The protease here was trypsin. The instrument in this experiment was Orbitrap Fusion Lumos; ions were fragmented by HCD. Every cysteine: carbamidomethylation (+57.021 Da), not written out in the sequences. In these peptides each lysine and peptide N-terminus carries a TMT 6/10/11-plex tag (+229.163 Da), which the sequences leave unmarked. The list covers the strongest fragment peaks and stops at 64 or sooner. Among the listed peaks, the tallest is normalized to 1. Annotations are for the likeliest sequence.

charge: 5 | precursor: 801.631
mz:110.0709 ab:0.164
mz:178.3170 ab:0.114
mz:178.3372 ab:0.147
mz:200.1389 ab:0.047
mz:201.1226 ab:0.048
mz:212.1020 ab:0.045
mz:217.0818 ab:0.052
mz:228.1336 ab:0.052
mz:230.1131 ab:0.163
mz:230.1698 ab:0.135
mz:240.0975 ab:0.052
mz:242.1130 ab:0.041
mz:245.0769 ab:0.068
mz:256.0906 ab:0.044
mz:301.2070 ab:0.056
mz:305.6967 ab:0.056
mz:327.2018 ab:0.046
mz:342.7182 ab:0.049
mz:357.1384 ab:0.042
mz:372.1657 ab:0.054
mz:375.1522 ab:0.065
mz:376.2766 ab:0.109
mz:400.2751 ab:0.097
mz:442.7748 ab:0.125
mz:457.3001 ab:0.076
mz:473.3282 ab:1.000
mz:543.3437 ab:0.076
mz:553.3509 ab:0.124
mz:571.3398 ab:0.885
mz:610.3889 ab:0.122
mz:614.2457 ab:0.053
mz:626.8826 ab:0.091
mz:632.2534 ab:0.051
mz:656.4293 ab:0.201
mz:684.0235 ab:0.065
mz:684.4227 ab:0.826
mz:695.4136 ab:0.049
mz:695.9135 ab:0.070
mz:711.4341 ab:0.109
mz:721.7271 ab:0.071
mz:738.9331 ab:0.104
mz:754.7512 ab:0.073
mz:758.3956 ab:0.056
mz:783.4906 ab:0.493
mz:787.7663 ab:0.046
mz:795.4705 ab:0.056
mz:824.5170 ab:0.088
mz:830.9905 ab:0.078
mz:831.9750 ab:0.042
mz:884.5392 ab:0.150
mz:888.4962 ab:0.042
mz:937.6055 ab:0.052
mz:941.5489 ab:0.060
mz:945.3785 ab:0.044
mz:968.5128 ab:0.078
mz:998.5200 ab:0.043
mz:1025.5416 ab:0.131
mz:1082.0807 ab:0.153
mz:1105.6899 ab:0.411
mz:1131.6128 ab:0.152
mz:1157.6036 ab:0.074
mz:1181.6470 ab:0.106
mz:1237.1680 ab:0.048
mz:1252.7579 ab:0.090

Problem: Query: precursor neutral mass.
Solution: The value is 4003.119 Da, the product of (m/z − 1.00728) and 5.

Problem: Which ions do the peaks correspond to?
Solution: 376.28 y1 +K | 473.33 y2 +P | 610.39 y3 +H | 305.70 y3^2 | 711.43 y4 +T | 824.52 y5 +L | 937.61 y6 +L | 1105.69 y8 +PA | 553.35 y8^2 | 1252.76 y9 +F | 626.88 y9^2 | 695.41 y10^2 +H | 738.93 y11^2 +S | 795.47 y12^2 +L | 830.99 y13^2 +A | 888.50 y14^2 +D | 968.51 y15^2 +C | 1025.54 y16^2 +N | 684.02 y16^3 | 1082.08 y17^2 +L | 721.73 y17^3 | 1131.61 y18^2 +V | 754.75 y18^3 | 787.77 y19^3 +V | 301.21 b1 +A | 400.28 b2 +V | 457.30 b3 +G | 571.34 b4 +N | 684.42 b5 +I | 783.49 b6 +V | 884.54 b7 +T | 543.34 a4 | 656.43 a5 | 200.14 int(NI-CO) | 201.12 int(VT) | 212.10 int(QT-H2O) | 217.08 int(TD) | 228.13 int(NI) | 230.11 int(QT) | 245.08 int(DE) | 327.20 int(NIV) | 372.17 int(SHF) | 375.15 int(TGTD) | 110.07 imm(H) | 230.17 cleaved tag | 695.91 y10^2 isotope

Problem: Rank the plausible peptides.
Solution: AVGNIVTGTDEQTQVVLNCDALSHFPALLTHPK [very strong]

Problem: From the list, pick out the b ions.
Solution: b1, b2, b3, b4, b5, b6 and b7.

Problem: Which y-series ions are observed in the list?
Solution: y1, y2, y3, y4, y5, y6, y8, y9, y10, y11, y12, y13, y14, y15, y16, y17, y18 and y19.

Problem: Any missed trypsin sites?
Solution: Count: 0.

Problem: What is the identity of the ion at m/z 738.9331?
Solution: The identity of the m/z 738.9331 peak is y11^2: the last 11 residues (SHFPALLTHPK), charge 2+.